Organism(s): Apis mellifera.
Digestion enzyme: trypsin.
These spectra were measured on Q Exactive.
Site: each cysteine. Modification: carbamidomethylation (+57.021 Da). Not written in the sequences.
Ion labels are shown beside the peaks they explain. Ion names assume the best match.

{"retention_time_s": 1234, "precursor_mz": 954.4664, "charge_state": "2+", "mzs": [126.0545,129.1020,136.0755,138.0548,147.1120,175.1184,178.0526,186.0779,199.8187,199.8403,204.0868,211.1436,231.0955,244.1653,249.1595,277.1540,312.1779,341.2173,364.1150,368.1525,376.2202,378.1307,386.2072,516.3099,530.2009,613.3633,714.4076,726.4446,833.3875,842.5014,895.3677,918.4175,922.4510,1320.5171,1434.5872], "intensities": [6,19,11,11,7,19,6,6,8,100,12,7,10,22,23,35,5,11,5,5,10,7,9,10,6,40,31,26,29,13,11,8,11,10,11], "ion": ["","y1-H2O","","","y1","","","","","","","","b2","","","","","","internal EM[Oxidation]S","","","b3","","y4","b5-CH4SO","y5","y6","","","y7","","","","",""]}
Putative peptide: TEM[Oxidation]SETEEIKTPLQQK
Reliability: good, 90%
Modifications: oxidation on M3 | Elemental formula: C79H134N20O32S | Calculated monoisotopic mass: 1906.9194 Da | Protein: Calcium-transporting ATPase (410371, A0A7M7GXB9) | Protein positions: 237-252